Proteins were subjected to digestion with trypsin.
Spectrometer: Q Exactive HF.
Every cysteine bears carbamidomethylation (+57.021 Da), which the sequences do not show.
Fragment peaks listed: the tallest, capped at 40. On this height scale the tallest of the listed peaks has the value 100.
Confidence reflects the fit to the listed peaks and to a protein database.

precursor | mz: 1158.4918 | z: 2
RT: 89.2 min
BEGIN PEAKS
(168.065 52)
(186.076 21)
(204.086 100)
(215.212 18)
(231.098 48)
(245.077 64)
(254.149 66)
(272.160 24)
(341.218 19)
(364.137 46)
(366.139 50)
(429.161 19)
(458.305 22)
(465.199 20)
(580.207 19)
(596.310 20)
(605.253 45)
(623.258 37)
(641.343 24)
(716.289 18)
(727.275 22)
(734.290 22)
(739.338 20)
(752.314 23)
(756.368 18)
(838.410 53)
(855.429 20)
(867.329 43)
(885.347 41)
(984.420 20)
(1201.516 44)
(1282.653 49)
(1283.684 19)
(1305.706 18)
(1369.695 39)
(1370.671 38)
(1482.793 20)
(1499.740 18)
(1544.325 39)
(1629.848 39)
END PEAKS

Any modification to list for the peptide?
None to report.

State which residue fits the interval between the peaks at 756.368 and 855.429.
Gap 99.061: valine (V), residue mass 99.068.

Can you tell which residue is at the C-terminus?
Aspartate, i.e. D.

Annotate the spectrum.
ion	m/z
y2-H2O	245.08
b3	341.22
y3	364.14
int(TFTD)	465.20
y5	580.21
b5	641.34
y6	727.28
b6-NH3	739.34
b6	756.37
b7-NH3	838.41
b7	855.43
y8-H2O	867.33
y8	885.35
y9	984.42
b10	1201.52

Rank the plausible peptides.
{"LLNNWDVCADMVGTFTDTED": "very high, 99%"}